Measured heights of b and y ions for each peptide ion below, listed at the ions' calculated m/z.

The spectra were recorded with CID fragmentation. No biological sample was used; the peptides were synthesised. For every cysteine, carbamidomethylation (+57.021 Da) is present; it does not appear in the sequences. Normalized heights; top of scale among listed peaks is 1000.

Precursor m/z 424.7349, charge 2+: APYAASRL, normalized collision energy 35
132.102:20 y1
169.097:190 b2
288.203:30 y2
332.160:280 b3
340.690:610 y6++
359.188:360 b7++
375.235:300 y3
389.216:1000 y7++
403.198:310 b4
446.272:730 y4
474.235:100 b5
517.309:560 y5
561.267:30 b6
680.373:730 y6
717.368:50 b7
777.425:20 y7

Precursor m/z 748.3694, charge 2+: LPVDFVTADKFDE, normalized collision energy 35
263.087:130 y2
410.156:30 y3
425.239:180 b4
538.251:140 y4
543.795:60 b10++
572.308:130 b5
617.329:710 b11++
643.301:90 y11++
653.278:280 y5
671.376:310 b6
674.843:1000 b12++
691.827:310 y12++
724.315:240 y6
772.424:50 b7
825.362:650 y7
843.461:70 b8
924.431:400 y8
958.488:200 b9
1071.499:220 y9
1086.583:160 b10
1186.526:250 y10
1233.651:140 b11
1285.595:130 y11
1348.678:40 b12
1382.647:30 y12

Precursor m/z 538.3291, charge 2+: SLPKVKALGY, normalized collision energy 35
182.081:10 y1
201.123:20 b2
239.103:20 y2
438.271:1000 y8++
525.340:10 b5
551.319:20 y5
650.387:80 y6
778.482:20 y7
837.556:10 b8
875.535:140 y8

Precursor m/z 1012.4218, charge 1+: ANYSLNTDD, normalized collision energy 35
436.183:30 b4
464.162:120 y4
549.267:340 b5
577.246:130 y5
663.310:430 b6
664.278:290 y6
764.357:600 b7
827.342:480 y7
879.384:1000 b8
941.385:70 y8

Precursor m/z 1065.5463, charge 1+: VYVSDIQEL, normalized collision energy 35
362.207:10 b3
389.203:50 y3
502.287:40 y4
564.266:90 b5
617.314:30 y5
677.350:430 b6
704.346:110 y6
803.415:130 y7
805.409:380 b7
934.452:1000 b8

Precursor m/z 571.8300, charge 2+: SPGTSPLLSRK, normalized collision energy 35
185.092:40 b2
242.114:60 b3
303.214:30 y2
343.161:110 b4
357.237:110 y6++
390.246:130 y3
400.753:60 y7++
430.193:100 b5
451.277:100 y8++
479.788:360 y9++
498.777:150 b10++
503.330:110 y4
527.246:20 b6
528.314:520 y10++
616.414:50 y5
640.330:20 b7
713.467:1000 y6
753.414:50 b8
800.499:510 y7
840.446:10 b9
901.547:150 y8
958.568:200 y9
996.547:50 b10

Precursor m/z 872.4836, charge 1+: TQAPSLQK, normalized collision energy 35
275.171:30 y2
301.151:20 b3
388.255:60 y3
398.203:20 b4
475.287:40 y4
485.235:10 b5
572.340:1000 y5
598.320:120 b6
643.377:490 y6
726.378:130 b7

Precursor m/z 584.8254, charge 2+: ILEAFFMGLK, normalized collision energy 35
227.175:230 b2
260.197:10 y2
317.218:70 y3
356.218:70 b3
427.255:100 b4
448.259:50 y4
471.741:70 y8++
528.283:60 y9++
574.324:60 b5
595.327:140 y5
721.392:30 b6
742.396:250 y6
813.433:300 y7
852.432:60 b7
909.454:10 b8
942.475:1000 y8
1022.538:60 b9
1055.559:50 y9

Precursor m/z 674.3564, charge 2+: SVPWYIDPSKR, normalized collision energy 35
284.160:30 b3
487.299:90 y4
581.306:1000 y9++
602.326:30 y5
715.410:30 y6
878.473:50 y7
1161.605:20 y9

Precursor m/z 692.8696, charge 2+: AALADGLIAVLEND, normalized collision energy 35
248.088:83 y2
256.166:42 b3
327.203:83 b4
377.130:83 y3
490.214:646 y4
499.251:42 b6
589.283:375 y5
612.335:729 b7
660.320:1000 y6
725.419:604 b8
773.404:125 y7
796.456:271 b9
886.488:62 y8
895.525:959 b10
1008.609:250 b11
1058.536:146 y10
1129.573:62 y11
1137.651:167 b12